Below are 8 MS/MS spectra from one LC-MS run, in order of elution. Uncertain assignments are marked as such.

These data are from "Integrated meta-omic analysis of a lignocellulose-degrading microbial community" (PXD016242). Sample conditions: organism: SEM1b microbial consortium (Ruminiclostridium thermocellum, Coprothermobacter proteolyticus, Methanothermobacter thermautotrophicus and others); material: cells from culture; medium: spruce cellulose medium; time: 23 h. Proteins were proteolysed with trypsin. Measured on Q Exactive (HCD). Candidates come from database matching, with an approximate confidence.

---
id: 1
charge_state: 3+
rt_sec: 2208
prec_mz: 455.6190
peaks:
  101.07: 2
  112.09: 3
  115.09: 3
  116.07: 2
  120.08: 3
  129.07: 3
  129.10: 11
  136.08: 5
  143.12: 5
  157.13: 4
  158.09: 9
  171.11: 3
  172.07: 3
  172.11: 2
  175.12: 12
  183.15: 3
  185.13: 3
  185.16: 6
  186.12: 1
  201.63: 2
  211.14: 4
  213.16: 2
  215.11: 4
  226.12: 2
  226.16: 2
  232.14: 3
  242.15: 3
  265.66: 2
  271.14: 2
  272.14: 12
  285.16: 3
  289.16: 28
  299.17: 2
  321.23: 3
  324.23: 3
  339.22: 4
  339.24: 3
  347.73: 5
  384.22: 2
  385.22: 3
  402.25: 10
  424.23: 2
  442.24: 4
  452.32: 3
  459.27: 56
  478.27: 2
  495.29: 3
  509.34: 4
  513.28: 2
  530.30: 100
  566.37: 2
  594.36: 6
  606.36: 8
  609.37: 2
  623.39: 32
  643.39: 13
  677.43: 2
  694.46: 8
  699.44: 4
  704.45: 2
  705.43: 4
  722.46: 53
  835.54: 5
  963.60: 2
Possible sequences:
1) KPLLGNVIAGLGGR (prob. 0.99)
Annotation:
101.07,int(AG-CO)
112.09,immonium R-NH3
129.07,int(AG)
143.12,int(LG-CO)
157.13,int(IA-CO)
158.09,y1-NH3
171.11,int(LG)
172.07,int(GN)
175.12,y1
183.15,int(PL-CO)
185.13,int(IA)
185.16,int(VI-CO)
201.63,y4++
211.14,int(PL)
213.16,int(VI)
215.11,y2-NH3
226.16,b2
232.14,y2
242.15,int(IAG)
265.66,y6++
271.14,int(GNV)
272.14,y3-NH3
285.16,int(LGN)
289.16,y3
299.17,int(AGLG)
321.23,b3-H2O
324.23,int(PLL)
339.24,b3
384.22,int(LGNV)
385.22,y4-NH3
402.25,y4
442.24,y5-NH3
452.32,b4
459.27,y5
495.29,int(PLLGN)
509.34,b5
513.28,y6-NH3
530.30,y6
594.36,int(PLLGNV)
606.36,b6-NH3
623.39,b6
643.39,y7
694.46,a7
704.45,b7-H2O
705.43,b7-NH3
722.46,b7
835.54,b8
963.60,b10

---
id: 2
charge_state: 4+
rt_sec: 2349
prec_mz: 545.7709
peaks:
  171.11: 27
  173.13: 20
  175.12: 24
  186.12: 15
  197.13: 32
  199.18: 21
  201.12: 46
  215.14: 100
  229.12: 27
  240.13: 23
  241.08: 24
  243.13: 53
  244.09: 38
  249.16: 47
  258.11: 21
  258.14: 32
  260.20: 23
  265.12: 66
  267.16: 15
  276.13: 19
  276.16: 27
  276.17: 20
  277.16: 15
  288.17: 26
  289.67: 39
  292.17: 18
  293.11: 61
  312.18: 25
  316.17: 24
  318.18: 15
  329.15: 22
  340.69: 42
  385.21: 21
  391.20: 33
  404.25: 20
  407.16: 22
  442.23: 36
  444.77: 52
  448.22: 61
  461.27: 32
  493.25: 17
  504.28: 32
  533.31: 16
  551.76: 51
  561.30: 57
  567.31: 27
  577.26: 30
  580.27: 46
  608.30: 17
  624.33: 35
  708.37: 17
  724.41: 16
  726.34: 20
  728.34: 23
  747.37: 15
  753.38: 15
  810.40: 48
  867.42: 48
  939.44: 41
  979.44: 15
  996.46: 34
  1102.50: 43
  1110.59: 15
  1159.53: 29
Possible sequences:
1) (+57.02)-FKDIFQEIYENEYKEK (prob. 0.55)
2) FK(+57.02)DIFQEIYENEYKEK (prob. 0.10)
3) FKD(+57.02)IFQEIYENEYKEK (prob. 0.05)
Annotation under the best match:
258.14,y2-H2O
276.16,y2
316.17,b2-NH3
404.25,y3
407.16,int(YEN)
448.22,b3
504.28,int(KDIF)
551.76,y8++
561.30,b4
567.31,y4
608.30,y9++
708.37,b5
728.34,y11-NH3++
810.40,y6
939.44,y7
1102.50,y8

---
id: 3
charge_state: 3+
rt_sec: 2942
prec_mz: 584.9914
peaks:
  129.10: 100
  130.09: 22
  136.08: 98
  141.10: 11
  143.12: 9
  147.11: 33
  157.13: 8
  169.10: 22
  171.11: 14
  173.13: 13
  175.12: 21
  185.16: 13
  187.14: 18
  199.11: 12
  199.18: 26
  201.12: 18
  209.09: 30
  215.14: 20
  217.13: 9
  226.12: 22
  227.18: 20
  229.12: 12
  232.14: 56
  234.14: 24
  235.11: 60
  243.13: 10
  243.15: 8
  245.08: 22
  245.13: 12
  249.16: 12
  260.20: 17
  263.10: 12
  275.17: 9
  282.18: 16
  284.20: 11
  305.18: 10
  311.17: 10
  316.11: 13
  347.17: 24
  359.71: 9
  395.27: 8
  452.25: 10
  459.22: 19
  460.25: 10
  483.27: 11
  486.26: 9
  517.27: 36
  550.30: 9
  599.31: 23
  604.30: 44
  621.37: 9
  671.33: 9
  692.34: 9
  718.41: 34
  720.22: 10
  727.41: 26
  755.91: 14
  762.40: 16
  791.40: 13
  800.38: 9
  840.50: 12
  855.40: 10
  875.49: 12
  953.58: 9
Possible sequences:
1) NKD(+14.02)EAVELLKFFASK (prob. 0.60)
2) NKDE(+14.02)AVELLKFFASK (prob. 0.30)
Annotation under the best match:
129.10,y1-H2O
130.09,y1-NH3
147.11,y1
226.12,b2-NH3
234.14,y2
243.15,b2
305.18,y3
452.25,y4
599.31,y5
671.33,b6
727.41,y6
755.91,y13++
800.38,b7
840.50,y7
953.58,y8

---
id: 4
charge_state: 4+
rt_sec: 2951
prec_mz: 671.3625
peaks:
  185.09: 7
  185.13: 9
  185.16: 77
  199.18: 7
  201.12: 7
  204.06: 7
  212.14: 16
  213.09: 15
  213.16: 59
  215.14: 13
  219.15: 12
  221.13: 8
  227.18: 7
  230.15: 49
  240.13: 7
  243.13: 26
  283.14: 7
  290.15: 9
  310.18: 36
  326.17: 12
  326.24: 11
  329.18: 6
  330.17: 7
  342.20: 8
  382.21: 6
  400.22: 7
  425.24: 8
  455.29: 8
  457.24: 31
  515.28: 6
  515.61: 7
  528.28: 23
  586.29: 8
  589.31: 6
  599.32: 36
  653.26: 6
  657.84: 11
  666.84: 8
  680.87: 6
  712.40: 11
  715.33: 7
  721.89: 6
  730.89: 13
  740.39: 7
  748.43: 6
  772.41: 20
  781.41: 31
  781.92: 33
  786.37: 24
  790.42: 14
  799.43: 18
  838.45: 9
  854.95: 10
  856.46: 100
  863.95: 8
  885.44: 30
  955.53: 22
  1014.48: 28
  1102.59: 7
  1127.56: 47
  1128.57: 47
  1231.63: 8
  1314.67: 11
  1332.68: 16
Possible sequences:
1) TKPDIVLVHGDTTTTFVGSLAAFYK picked at isotope +1 (prob. 0.90)
Annotation:
185.09,int(PD-CO)
185.13,int(LA)
185.16,int(IV-CO)
201.12,int(SL)
212.14,b2-H2O
213.09,int(PD)
213.16,int(IV)
230.15,b2
290.15,int(AAF)
310.18,y2
326.17,int(PDI)
326.24,int(IVL)
329.18,int(GSLA)
400.22,y7++
425.24,int(PDIV)
457.24,y3
528.28,y4
599.32,y5
712.40,y6
730.89,b14-H2O++
790.42,b15++
799.43,y7
838.45,y8-H2O
854.95,b16-H2O++
856.46,y8
863.95,b16++
955.53,y9
1102.59,y10

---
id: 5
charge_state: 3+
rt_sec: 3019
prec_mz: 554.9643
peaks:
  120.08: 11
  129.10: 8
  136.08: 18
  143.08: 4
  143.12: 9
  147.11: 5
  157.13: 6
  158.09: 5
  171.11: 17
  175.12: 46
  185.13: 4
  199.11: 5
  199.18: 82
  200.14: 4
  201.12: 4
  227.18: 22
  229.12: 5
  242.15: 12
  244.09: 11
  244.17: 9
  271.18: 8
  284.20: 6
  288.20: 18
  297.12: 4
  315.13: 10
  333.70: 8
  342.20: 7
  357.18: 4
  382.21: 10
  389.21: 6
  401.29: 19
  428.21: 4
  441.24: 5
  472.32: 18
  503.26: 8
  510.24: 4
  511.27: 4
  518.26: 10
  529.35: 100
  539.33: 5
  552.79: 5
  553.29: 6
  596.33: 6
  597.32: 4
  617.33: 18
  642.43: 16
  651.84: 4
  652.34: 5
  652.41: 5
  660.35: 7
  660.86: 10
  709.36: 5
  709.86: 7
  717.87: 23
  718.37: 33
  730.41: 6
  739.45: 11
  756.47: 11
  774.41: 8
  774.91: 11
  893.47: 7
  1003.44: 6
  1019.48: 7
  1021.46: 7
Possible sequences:
1) LLDQAVAGDNIGALLR and an aluminium ion in place of three protons (+23.958 Da), position not fixed by the fragments (prob. 0.90)
Annotation:
143.12,int(AV-CO)
157.13,int(AL-CO)
158.09,y1-NH3
171.11,int(AV)
175.12,y1
185.13,int(AL)
199.18,a2
201.12,int(LD-CO)
227.18,b2
229.12,int(LD)
242.15,int(AVA)
244.09,int(DQ)
271.18,y2-NH3
288.20,y2
315.13,int(DQA)
342.20,b3
357.18,int(LDQ)
401.29,y3
428.21,int(LDQA)
472.32,y4
503.26,y10-H2O++
529.35,y5
552.79,y11-H2O++
553.29,y11-NH3++
597.32,y12++
642.43,y6
652.34,y13-H2O++
709.86,y14-H2O++
739.45,y7-NH3
756.47,y7
1003.44,b10-H2O
1021.46,b10

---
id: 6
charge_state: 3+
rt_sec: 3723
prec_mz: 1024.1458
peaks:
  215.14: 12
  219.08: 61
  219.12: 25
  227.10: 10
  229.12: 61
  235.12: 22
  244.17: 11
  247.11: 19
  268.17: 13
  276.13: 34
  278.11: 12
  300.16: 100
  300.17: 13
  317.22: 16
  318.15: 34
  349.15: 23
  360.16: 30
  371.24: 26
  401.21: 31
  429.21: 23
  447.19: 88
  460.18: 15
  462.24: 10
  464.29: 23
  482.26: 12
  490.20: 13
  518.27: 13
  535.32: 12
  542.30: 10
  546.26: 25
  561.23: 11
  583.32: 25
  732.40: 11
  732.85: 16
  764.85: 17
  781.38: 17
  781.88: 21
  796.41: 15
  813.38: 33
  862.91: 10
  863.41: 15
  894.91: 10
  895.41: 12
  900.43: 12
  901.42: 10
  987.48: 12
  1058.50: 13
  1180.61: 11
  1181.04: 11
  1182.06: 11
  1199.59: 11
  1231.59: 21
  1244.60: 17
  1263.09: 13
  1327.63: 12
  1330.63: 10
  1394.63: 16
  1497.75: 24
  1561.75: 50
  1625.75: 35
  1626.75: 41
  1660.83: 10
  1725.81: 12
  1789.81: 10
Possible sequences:
1) DIAM(+15.99)VFQNYALYPHM(+31.99)SVFDNMAFGLK (prob. 0.25)
2) DIAM(+15.99)VFQNYALYPHMSVFDNM(+31.99)AFGLK (prob. 0.15)
Annotation under the best match:
229.12,b2
268.17,y5++
276.13,int(AFG)
300.16,b3
317.22,y3
318.15,int(AM(+15.99)V)
349.15,int(NYA)
447.19,b4
462.24,int(NYAL)
464.29,y4
482.26,b5-CH4SO
518.27,a5
535.32,y5
546.26,b5
764.85,y13++
813.38,y14++
894.91,y15++
895.41,y15++ M+1
1181.04,y20-NH3++
1263.09,y21++
1625.75,y14
1626.75,y14 M+1

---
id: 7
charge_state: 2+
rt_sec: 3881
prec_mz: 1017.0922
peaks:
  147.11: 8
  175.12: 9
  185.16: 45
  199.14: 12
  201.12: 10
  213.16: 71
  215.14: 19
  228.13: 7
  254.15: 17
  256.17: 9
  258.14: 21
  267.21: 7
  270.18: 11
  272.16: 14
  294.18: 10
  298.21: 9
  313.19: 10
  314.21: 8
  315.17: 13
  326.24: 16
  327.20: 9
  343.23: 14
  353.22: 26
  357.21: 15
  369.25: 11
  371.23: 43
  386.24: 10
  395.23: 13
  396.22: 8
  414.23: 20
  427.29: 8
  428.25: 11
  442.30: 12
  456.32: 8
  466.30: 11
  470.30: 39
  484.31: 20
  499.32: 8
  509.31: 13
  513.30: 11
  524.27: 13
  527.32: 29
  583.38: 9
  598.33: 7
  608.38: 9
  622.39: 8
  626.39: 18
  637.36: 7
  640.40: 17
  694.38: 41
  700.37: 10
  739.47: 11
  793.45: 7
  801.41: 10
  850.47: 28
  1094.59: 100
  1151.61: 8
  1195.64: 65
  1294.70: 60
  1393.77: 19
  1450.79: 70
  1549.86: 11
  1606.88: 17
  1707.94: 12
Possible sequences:
1) IVITGVGVVTPFGVGLQ(+0.98)TFK (prob. 0.99)
Annotation:
147.11,y1
185.16,a2
199.14,int(VV)
201.12,int(VT)
213.16,b2
215.14,int(IT)
254.15,int(ITG-H2O)
256.17,int(VGV)
258.14,int(TGV)
270.18,int(VGL)
272.16,int(ITG)
294.18,y2
313.19,int(GVGV)
314.21,int(VIT)
315.17,int(TGVG)
326.24,b3
327.20,int(GVGL)
357.21,int(GVVT)
371.23,int(VITG)
395.23,y3
427.29,b4
456.32,a5
466.30,b5-H2O
484.31,b5
524.27,y4
583.38,b6
622.39,b7-H2O
637.36,y5
640.40,b7
694.38,y6
739.47,b8
793.45,y7
850.47,y8
1094.59,y10
1195.64,y11
1294.70,y12
1393.77,y13
1450.79,y14
1549.86,y15
1606.88,y16
1707.94,y17

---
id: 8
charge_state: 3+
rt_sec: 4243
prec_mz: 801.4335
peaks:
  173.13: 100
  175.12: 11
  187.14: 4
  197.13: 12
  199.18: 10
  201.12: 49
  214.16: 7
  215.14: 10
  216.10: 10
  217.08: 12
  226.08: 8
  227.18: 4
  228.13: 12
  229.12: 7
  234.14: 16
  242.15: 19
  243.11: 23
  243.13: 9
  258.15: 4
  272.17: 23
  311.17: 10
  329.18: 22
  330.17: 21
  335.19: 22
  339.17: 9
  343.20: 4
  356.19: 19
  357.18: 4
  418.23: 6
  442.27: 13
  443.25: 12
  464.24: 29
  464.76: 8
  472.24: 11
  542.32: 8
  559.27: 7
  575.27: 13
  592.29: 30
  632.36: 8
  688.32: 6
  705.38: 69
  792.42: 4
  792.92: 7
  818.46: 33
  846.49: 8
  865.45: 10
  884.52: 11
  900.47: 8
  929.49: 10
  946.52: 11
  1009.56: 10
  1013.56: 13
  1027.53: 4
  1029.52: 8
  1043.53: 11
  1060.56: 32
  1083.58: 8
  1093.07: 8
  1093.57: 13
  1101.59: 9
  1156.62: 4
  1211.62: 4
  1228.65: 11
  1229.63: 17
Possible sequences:
1) TVQ(+0.98)IVKDVESQINQILQETSK picked at isotope +1 (prob. 0.70)
2) TVQ(+0.98)IVKDVESQ(+0.98)INQILQETSK (prob. 0.15)
Annotation under the best match:
173.13,a2
199.18,int(IL-CO)
201.12,b2
214.16,int(QI-CO)
215.14,int(Q(+0.98)I-CO)
216.10,int(SQ)
217.08,int(ES)
227.18,int(IL)
228.13,int(IN)
229.12,int(VQ(+0.98))
234.14,y2
242.15,int(QI)
243.11,int(NQ)
243.13,int(Q(+0.98)I)
311.17,int(SQI-H2O)
329.18,int(SQI)
330.17,b3
335.19,y3
343.20,int(VKD)
356.19,int(QIN)
442.27,int(VKDV)
443.25,b4
464.24,y4
464.76,y8-H2O++
472.24,int(KDVE)
542.32,b5
575.27,y5-NH3
592.29,y5
705.38,y6
792.42,b14++
792.92,b14++ M+1
818.46,y7
929.49,y8-NH3
946.52,y8
1013.56,b9
1043.53,y9-NH3
1060.56,y9
1156.62,y10-NH3
1211.62,b11-NH3
1228.65,b11